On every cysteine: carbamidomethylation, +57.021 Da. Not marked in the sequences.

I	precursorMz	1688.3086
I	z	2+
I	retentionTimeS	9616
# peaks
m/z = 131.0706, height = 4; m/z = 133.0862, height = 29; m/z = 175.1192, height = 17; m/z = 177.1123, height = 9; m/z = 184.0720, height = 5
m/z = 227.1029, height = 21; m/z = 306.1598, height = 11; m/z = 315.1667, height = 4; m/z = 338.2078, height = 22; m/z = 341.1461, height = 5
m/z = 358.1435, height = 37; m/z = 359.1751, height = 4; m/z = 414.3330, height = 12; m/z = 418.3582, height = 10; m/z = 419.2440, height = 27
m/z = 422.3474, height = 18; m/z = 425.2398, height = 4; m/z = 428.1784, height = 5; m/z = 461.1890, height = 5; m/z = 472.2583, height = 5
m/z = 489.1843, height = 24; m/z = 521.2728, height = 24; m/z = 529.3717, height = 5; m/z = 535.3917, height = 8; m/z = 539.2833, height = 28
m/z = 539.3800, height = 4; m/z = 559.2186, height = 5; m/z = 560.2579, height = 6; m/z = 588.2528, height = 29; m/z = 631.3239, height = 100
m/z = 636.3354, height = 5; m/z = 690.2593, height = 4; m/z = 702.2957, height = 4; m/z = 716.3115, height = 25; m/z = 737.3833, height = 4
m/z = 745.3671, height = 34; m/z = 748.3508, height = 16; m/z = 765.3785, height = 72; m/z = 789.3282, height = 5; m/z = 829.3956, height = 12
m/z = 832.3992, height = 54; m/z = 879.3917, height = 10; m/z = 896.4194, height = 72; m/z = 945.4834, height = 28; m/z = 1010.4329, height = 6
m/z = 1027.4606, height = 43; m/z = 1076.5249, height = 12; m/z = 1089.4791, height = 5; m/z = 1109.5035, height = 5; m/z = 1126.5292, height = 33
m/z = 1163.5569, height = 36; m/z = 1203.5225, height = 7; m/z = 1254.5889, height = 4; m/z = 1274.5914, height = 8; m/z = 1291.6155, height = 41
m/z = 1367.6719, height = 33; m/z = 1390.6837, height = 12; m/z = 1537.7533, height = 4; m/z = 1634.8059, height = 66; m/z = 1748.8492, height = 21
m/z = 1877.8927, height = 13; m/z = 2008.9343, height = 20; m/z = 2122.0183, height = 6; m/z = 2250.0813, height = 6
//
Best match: (-17.03)-QLLSNPEMMVQIMENPFVQSMLSNPDLMR
Confidence: 99%
Monoisotopic mass: 3374.5841 Da | Precursor error: +5.5 ppm | Protein: Ubiquilin-1 (UBQLN1, Q9UMX0) | Taxon: Homo sapiens | Neutral mass: 3374.603 Da | Order not shown by the fragments: Q1-L3, P25-D26
Fragment assignments: y1+ = 175.1192 | y2+ = 306.1598 | y3+ = 419.2440 | y5+ = 631.3239 | y6+ = 745.3671 | y7+ = 832.3992 | y8+ = 945.4834 | y9+ = 1076.5249 | y10+ = 1163.5569 | y11+ = 1291.6155 | y12+ = 1390.6837 | y13+ = 1537.7533 | y14+ = 1634.8059 | y15+ = 1748.8492 | y16+ = 1877.8927 | y17+ = 2008.9343 | y18+ = 2122.0183 | y19+ = 2250.0813 | b3+ = 338.2078 | b4+ = 425.2398 | b5+ = 539.2833 | b6+ = 636.3354 | b7+ = 765.3785 | b8+ = 896.4194 | b9+ = 1027.4606 | b10+ = 1126.5292 | b11+ = 1254.5889 | b12+ = 1367.6719 | y11-NH3+ = 1274.5914 | b5-H2O+ = 521.2728 | b7-NH3+ = 748.3508 | b8-NH3+ = 879.3917 | b9-NH3+ = 1010.4329 | b10-NH3+ = 1109.5035 | a7+ = 737.3833 | internal-PE = 227.1029 | internal-LSN = 315.1667 | internal-NPE = 341.1461 | internal-PEM = 358.1435 | internal-MVQ = 359.1751 | internal-SNPE = 428.1784 | internal-MVQI = 472.2583 | internal-PEMM = 489.1843 | internal-PEMMV = 588.2528 | internal-PEMMVQ = 716.3115

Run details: Sample from Homo sapiens. Recorded for this sample: strain: SH-SY5Y; material: cells; genotype: tetracycline-inducible TrkA expression, induced; treatment: NGF with and without cycloheximide, unstimulated control (SILAC mix); method: Q Exactive, triple SILAC labelling; silac time points: 0 min, 120 min, 120 min with cycloheximide. Digested with trypsin. Fragmentation | HCD.